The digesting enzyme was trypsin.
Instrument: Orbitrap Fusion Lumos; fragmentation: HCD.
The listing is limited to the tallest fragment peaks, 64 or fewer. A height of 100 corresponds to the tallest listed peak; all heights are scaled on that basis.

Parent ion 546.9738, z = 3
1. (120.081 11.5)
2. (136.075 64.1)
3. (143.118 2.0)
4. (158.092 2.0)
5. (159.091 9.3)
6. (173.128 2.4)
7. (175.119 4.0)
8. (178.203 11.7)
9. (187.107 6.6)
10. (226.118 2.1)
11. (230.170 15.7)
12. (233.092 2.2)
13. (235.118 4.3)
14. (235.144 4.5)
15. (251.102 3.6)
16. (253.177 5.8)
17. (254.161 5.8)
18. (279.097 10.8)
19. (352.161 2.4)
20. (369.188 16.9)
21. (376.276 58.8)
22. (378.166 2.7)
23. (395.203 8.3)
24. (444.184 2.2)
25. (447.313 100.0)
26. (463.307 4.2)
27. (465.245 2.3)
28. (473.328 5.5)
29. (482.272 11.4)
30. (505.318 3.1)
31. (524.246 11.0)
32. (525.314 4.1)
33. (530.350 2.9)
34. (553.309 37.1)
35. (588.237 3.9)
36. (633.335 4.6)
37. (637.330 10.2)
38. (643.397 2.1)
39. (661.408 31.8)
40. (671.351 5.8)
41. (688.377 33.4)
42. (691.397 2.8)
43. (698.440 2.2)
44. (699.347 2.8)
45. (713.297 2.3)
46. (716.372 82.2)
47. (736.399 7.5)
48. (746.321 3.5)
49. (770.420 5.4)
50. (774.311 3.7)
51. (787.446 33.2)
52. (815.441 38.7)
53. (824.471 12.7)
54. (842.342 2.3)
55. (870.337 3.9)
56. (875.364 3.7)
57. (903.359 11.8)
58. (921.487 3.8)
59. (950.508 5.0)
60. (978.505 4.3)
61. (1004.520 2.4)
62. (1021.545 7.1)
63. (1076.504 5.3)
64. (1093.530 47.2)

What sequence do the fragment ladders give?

The precursor appears at m/z 546.9738 with charge 3+; its neutral mass is 1637.900 Da.

y series from the C-terminal end, starting value H2O + H+ (19.018):
y1 376.276: +357.258 = K(+229.16)
y2 447.313: +71.037 = A
y4 661.408: +214.095 = a gap that could be D + V
y5 824.471: +163.063 = Y
Remainder from the last y ion to MH+: 814.44 = residues left unassigned

Starting from a proton (1.007), the b series reads from the N-terminus:
b2 254.161: +253.154 = a gap that could be P + R
b3 369.188: +115.027 = D
b4 482.272: +113.084 = L/I
b5 553.309: +71.037 = A
b6 716.372: +163.063 = Y
b7 815.441: +99.069 = V
b8 978.505: +163.064 = Y
b9 1093.530: +115.025 = D
Last b ion to whole peptide (MH+, less water): 527.37 = residues left unassigned

Between the cleavages of b 1093.530 and y 447.313, by the precursor mass: 99.07 = V

These singly charged ions give only part of the sequence: (253.154 Da)DLAYVYDVAK(tmt). Read L as L or I.

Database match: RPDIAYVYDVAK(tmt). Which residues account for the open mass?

RP accounts for the 253.154 gap (calc. 253.154).
Total: 1637.898 Da calculated, 1637.900 Da from the precursor.

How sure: confident
Matched peaks: 447.313 -> y2; 716.372 -> b6; 136.075 -> Imm-Y; 376.276 -> y1; 1093.530 -> b9; 815.441 -> b7; 553.309 -> b5; 688.377 -> a6; 787.446 -> a7; 661.408 -> y4; 369.188 -> b3; 230.170 -> tag ion; 824.471 -> y5; 482.272 -> b4; 279.097 -> internal-YD; 254.161 -> b2; 1076.504 -> b9-17; 950.508 -> a8; 978.505 -> b8; 525.314 -> a5; 251.102 -> internal-YD-28; 699.347 -> b6-17; 378.166 -> internal-VYD; 352.161 -> b3-17; 465.245 -> b4-17; 643.397 -> y4-18